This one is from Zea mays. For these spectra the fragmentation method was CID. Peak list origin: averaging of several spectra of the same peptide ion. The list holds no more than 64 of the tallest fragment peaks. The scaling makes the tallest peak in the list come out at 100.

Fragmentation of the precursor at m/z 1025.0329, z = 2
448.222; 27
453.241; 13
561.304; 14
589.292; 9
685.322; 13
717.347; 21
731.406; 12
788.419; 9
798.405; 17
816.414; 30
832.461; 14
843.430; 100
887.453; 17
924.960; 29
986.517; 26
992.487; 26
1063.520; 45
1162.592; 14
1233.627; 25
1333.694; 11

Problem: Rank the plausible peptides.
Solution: {"ISYPQQVAVAC[Carbamidomethyl]TGLIWSR": "99%"}

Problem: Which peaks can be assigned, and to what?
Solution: 448.222 y3, 561.304 y4, 731.406 y6, 832.461 y7, 992.487 y8, 1063.520 y9, 1162.592 y10, 1233.627 y11, 843.430 y15 2+, 924.960 y16 2+, 589.292 b5, 717.347 b6, 816.414 b7, 887.453 b8, 986.517 b9, 798.405 b7-H2O, 788.419 a7, 453.241 internal PQQV

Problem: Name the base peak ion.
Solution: Identity of m/z 843.430: y15 2+ - the last 15 residues (PQQVAVACTGLIWSR), charge 2+.

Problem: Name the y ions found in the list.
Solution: y3, y4, y6, y7, y8, y9, y10, y11, y15 and y16.

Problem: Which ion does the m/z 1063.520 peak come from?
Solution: You are looking at y9 at m/z 1063.520, which corresponds to the last 9 residues (ACTGLIWSR), charge 1+.

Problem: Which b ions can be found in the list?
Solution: b5, b6, b7, b8 and b9.